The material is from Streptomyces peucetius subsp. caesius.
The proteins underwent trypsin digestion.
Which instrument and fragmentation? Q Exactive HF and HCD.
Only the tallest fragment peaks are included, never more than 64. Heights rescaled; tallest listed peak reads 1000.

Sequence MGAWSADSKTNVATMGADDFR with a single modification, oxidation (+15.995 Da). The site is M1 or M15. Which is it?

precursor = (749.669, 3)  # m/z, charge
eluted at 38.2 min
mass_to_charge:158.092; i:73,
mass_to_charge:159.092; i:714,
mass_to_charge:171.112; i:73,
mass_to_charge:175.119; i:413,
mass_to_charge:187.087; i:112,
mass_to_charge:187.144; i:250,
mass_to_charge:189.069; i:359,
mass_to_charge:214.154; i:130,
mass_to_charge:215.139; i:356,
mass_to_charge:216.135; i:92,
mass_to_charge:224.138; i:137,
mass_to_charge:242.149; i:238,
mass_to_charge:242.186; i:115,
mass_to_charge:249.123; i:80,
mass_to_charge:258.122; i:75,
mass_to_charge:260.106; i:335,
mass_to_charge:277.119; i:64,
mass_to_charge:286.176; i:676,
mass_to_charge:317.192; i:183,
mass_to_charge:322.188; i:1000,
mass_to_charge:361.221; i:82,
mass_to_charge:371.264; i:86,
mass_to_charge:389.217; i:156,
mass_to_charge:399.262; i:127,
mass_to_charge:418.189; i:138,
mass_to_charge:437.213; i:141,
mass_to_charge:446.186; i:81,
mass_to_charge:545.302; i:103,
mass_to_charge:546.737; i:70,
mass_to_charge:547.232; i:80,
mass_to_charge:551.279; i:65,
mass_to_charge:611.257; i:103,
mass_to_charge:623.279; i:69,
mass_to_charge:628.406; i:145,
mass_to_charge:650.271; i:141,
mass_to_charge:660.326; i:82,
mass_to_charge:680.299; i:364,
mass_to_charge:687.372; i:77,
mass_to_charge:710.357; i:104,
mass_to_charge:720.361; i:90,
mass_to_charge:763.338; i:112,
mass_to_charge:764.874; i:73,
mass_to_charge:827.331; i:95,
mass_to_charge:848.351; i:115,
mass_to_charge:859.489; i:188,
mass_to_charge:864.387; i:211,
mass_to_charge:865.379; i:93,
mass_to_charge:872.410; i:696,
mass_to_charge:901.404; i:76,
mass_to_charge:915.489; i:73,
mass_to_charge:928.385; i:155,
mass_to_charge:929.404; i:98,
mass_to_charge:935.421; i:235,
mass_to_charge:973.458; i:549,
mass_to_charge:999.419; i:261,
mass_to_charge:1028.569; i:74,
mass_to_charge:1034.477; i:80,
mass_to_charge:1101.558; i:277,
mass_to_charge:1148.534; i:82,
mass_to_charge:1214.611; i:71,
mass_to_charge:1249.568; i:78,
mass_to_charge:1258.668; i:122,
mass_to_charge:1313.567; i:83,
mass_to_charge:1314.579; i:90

The assignment to M15 agrees with b2 at 189.069, b3 at 260.106 and y9 at 999.419, while the assignment to M1 does not. The modification sits at M15, so the peptide is MGAWSADSKTNVATM[+15.9949]GADDFR.

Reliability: 99%
Peak assignments:
158.092 y1-NH3
159.092 imm. W
175.119 y1
189.069 b2
260.106 b3
322.188 y2
418.189 a4
437.213 y3
446.186 b4
623.279 y5
680.299 y6
763.338 y7-CH4SO
827.331 y7
864.387 y8-CH4SO
901.404 y17++
928.385 y8
935.421 y9-CH4SO
999.419 y9
1148.534 y11-CH4SO
Probable co-eluting peptide: TLALKTPDDLDAAR/2 at m/z 750.41, with b2 215.139, b3 286.176, y3 317.192, b4 399.262, y5 545.302, b6 628.406, y8 872.410, y9 973.458, y10 1101.558